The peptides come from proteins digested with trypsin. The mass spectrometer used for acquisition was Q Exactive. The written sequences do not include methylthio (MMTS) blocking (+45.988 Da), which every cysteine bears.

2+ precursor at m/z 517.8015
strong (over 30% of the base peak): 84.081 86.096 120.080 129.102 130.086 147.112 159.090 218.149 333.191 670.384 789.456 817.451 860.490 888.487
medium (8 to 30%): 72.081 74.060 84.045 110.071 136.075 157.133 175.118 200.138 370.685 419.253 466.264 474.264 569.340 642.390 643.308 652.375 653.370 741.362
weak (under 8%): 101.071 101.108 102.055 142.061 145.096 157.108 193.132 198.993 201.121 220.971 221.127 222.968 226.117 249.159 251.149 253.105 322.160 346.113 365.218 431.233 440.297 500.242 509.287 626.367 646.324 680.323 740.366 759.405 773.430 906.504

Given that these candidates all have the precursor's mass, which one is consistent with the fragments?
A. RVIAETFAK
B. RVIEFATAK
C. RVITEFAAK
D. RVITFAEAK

RVIAETFAK, option A. Matched b and y ions: 9 for A, 4 for B, 4 for C and 4 for D.

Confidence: 99%
Peak labels: 72.081 imm(V), 74.060 imm(T), 84.045 imm(E-H2O), 84.081 imm(K-NH3), 86.096 imm(L/I), 101.108 imm(K), 102.055 imm(E), 120.080 imm(F), 129.102 y1-H2O, 130.086 y1-NH3, 147.112 y1, 200.138 y2-H2O, 201.121 y2-NH3, 218.149 y2, 365.218 y3, 431.233 y8-NH3^2+, 440.297 b4, 466.264 y4, 509.287 prec-NH3^2+, 569.340 b5, 642.390 a6, 652.375 b6-H2O, 670.384 b6, 789.456 a7, 817.451 b7, 860.490 y8-H2O, 888.487 b8